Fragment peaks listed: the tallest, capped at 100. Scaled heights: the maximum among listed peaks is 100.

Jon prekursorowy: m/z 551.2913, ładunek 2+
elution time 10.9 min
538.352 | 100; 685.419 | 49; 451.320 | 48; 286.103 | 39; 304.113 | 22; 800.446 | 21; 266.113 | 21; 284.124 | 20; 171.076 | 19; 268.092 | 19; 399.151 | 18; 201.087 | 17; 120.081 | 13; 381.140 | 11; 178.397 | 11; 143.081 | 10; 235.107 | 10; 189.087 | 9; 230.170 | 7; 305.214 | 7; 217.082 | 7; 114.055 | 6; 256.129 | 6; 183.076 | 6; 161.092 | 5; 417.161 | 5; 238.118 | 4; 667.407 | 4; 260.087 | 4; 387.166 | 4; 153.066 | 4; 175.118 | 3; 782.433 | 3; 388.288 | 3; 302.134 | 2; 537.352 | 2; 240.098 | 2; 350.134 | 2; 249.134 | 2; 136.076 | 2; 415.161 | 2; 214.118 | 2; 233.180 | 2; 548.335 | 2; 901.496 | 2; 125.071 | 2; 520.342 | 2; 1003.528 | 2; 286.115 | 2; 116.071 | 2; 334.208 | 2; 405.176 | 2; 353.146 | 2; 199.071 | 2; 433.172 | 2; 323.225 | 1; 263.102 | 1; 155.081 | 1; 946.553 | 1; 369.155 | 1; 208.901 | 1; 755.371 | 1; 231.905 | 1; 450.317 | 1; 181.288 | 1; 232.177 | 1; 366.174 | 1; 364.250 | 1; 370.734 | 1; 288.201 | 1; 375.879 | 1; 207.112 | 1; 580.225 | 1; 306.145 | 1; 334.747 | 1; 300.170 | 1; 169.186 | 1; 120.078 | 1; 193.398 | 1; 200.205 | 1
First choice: (ac)-ASTDFSK(tmtpro)
Confidence: 0.99
Mods: acetylation on the N-terminus and a TMTpro tag on K7 | Chemical formula: C42[13C]7H77N9[15N]2O17 | Precursor mass error: +0.5 ppm | Explained intensity: 73% | Backbone bonds with an ion: 6 of 6 | Species: Saccharomyces cerevisiae
Peaks accounted for: 114.055: b(1) | 120.081: immonium F | 161.092: internal ST-CO | 171.076: internal ST-H2O | 183.076: b(2)-H2O | 189.087: internal ST | 199.071: internal TD-H2O | 201.087: b(2) | 207.112: internal FS-CO | 217.082: internal TD | 235.107: internal FS | 263.102: internal DF | 284.124: b(3)-H2O | 286.103: internal STD-H2O | 302.134: b(3) | 304.113: internal STD | 305.214: cleaved tag | 350.134: internal DFS | 399.151: b(4)-H2O | 417.161: b(4) | 451.320: y(1) | 520.342: y(2)-H2O | 538.352: y(2) | 667.407: y(3)-H2O | 685.419: y(3) | 782.433: y(4)-H2O | 800.446: y(4) | 901.496: y(5)

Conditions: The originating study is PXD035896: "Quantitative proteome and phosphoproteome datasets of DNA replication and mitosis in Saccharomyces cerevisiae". Sample species: Saccharomyces cerevisiae. Sample details: strain: W303; material: cells; genotype: wild type; medium: YEPD (yeast extract, peptone, glucose); method: TMT isobaric labelling. Digestion of the proteins employed trypsin. Fragmentation = HCD.